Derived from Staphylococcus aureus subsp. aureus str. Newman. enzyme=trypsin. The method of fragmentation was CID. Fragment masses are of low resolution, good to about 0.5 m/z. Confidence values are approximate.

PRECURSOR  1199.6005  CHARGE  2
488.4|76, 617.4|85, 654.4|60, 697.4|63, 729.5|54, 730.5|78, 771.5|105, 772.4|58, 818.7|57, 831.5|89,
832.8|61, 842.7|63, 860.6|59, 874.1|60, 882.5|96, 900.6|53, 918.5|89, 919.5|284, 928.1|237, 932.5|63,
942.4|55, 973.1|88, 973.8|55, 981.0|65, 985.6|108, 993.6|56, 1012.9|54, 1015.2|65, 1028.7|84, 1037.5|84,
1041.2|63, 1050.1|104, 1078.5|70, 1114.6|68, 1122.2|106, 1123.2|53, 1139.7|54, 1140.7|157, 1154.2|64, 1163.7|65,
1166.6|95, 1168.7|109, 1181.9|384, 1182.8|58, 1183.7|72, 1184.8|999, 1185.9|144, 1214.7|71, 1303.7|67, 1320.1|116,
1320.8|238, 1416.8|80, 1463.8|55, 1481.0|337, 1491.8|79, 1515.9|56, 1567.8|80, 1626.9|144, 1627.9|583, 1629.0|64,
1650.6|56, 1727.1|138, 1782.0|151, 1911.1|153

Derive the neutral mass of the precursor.
2397.186 Da; that is (m/z − 1.00728) times 2.

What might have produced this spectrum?
LGEEDQVFC[Carbamidomethyl]K[Label:13C(6)15N(2)]PQQTIEYIGK[Label:13C(6)15N(2)]
ID confidence: very high

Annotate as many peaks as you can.
488.4: y4
617.4: y5
654.4: b6-H2O
730.5: y6
771.5: b7
772.4: b7 13C
831.5: y7
900.6: b8-H2O
918.5: b8
928.1: y15++
985.6: y16++
1037.5: b17++
1041.2: y17-H2O++
1050.1: y17++
1078.5: b9
1114.6: y18++
1184.8: y10
1185.9: y10 13C
1214.7: b10
1320.8: y11
1463.8: y12-NH3
1481.0: y12
1567.8: b13
1627.9: y13
1629.0: y13 13C
1727.1: y14
1782.0: b15
1911.1: b16

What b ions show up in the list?
b7, b8, b9, b10, b13, b15, b16 and b17.